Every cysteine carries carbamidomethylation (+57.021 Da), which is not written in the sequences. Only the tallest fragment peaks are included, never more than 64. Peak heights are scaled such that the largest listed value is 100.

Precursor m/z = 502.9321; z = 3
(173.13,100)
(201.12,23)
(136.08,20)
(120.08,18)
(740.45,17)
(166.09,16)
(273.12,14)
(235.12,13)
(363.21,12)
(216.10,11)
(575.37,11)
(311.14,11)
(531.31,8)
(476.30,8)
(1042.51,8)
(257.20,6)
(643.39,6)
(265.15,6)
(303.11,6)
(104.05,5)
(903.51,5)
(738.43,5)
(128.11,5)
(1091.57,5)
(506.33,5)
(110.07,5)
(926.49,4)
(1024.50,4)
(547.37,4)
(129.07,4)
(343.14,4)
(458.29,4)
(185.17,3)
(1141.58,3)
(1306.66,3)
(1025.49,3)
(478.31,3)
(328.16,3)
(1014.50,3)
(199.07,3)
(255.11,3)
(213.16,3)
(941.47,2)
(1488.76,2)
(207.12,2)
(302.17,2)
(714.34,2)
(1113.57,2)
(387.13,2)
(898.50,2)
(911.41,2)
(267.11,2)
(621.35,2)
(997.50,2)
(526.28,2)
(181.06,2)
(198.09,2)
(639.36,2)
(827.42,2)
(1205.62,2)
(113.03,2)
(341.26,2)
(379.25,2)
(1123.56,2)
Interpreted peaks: a2 (173.13), b2 (201.12), imm Y (136.08), imm F (120.08), y6 (740.45), y1 (166.09), int TNG (273.12), int PH (235.12), int PHK (363.21), int TN (216.10), int PHKLV (575.37), int PHKL (476.30), y5 (643.39), y2 (265.15), int NGM (303.11), imm M (104.05), y7 (903.51), y9 (1091.57), y4 (506.33), imm H (110.07), int LV-CO (185.17), y11 (1306.66), int HKLV (478.31), int TNG-H2O (255.11), int LV (213.16), int PH-CO (207.12), b3 (302.17), int YPHK (526.28), int TN-H2O (198.09), y10 (1205.62), int KLV (341.26), int HKL (379.25)
Top candidate: SLTNGMYPHKLVF (99%)
Modified residues: none
Chemical formula: C70H107N17O18S
Theoretical neutral mass: 1505.7701 Da
Precursor mass error: +2.9 ppm
Protein match: Large ribosomal subunit protein eL6 (Rpl6, P47911)
Location: 284-296
Protein's organism: Mus musculus
Stretches of unproven order: S1-L2, G5-M6, K10-L11

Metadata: Derived from Mus musculus. The spectra come from peptides that were not subjected to protease digestion. Instrument of acquisition: Q Exactive.